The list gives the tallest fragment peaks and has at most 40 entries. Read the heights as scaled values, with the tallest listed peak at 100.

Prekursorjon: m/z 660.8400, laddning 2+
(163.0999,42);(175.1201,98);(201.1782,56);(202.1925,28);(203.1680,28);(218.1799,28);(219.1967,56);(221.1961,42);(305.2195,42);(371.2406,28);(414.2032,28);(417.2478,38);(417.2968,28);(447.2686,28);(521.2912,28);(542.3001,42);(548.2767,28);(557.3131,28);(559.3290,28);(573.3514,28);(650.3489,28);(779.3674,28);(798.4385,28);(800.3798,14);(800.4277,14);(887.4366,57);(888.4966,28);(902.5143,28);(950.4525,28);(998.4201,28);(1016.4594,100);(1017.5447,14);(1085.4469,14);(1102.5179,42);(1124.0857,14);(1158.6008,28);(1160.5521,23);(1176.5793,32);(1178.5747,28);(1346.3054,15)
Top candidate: (+304.21)-ESEEGNPVR (firm, 99%)
Modifications: an iTRAQ 8-plex tag on the N-terminus
Calculated mass: 1319.6624 Da
Precursor error: +2.3 ppm
Share of listed intensity explained: 24%
Bonds covered: 5 of 8
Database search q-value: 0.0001
Organism: Homo sapiens
Observed mass: 1319.665 Da
Residues the ladder does not order: G5-N6, P7-V8
Ion assignments:
175.1201,y1
371.2406,y3
521.2912,b2
542.3001,y5
779.3674,b4
800.3798,y7
887.4366,y8
950.4525,b6

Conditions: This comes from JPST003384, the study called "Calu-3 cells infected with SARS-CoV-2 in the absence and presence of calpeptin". Species of origin: Homo sapiens. Sample conditions: strain: Calu-3; material: cells. The peptides result from digestion with trypsin. What were the spectra measured on? TripleTOF 5600.